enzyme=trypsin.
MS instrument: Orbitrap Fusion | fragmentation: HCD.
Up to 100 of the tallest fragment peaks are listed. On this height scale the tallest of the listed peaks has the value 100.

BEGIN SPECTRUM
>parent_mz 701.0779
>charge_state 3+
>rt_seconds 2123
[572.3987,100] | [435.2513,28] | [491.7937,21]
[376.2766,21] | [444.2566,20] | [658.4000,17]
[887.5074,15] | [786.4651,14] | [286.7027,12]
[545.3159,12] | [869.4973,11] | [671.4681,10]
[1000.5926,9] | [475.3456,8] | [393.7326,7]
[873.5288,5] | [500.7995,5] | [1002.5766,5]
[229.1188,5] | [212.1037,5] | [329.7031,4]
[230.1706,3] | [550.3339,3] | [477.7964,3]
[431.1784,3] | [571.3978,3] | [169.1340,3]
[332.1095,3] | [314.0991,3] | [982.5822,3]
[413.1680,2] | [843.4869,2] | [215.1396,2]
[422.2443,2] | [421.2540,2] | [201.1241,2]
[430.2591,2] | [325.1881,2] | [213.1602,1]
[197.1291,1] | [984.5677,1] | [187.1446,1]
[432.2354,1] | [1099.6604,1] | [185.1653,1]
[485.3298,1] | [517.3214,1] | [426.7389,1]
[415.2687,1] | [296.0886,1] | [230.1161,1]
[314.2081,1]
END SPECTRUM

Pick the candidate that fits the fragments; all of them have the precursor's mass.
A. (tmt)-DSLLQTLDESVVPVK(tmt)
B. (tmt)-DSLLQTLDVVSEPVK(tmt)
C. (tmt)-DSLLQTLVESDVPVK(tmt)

C, i.e. (tmt)-DSLLQTLVESDVPVK(tmt). Per candidate, the matched b and y ions number 11 for A, 10 for B and 14 for C.

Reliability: confident, 99%
Explained peaks: 169.1340 internal VP-28 | 185.1653 internal LV-28 | 187.1446 internal TL-28 | 197.1291 internal VP | 201.1241 internal SL | 212.1037 internal QT-18 | 213.1602 internal LV | 215.1396 internal TL | 229.1188 internal VE | 230.1161 internal QT | 230.1706 whole tag | 286.7027 y3(2+) | 314.0991 internal ESD-18 | 314.2081 internal SLL | 332.1095 internal ESD | 376.2766 y1 | 431.1784 internal VESD | 432.2354 b2 | 475.3456 y2 | 517.3214 a3 | 545.3159 b3 | 572.3987 y3 | 658.4000 b4 | 671.4681 y4 | 786.4651 b5 | 869.4973 b6-18 | 873.5288 y6 | 887.5074 b6 | 982.5822 b7-18 | 984.5677 y7-18 | 1000.5926 b7 | 1002.5766 y7 | 1099.6604 b8